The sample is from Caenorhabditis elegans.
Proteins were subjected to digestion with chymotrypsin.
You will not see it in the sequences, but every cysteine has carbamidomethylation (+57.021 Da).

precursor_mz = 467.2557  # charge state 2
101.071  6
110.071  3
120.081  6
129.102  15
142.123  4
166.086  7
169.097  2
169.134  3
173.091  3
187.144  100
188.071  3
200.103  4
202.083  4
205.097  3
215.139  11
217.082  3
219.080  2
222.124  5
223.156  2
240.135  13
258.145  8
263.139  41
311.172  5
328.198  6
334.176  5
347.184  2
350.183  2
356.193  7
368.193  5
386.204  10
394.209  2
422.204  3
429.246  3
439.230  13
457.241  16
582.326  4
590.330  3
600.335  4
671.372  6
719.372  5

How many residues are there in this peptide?
8 residues.

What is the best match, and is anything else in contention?
TIEKQAPF
Est. probability: 99%

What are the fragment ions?
187.14 -> a2 | 263.14 -> y2 | 457.24 -> EKQA internal | 240.14 -> EK-H2O internal | 215.14 -> b2 | 386.20 -> EKQ internal | 258.15 -> EK internal | 166.09 -> y1 | 120.08 -> F immonium | 328.20 -> KQA internal | 101.07 -> Q immonium | 671.37 -> b6 | 368.19 -> EKQ-H2O internal | 334.18 -> y3 | 719.37 -> y6 | 600.34 -> b5 | 582.33 -> b5-H2O | 200.10 -> QA internal | 590.33 -> y5 | 169.10 -> AP internal

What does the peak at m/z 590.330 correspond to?
The ion at m/z 590.330 is y5, corresponding to the last 5 residues (KQAPF), charge 1+.

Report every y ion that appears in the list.
y1, y2, y3, y5 and y6.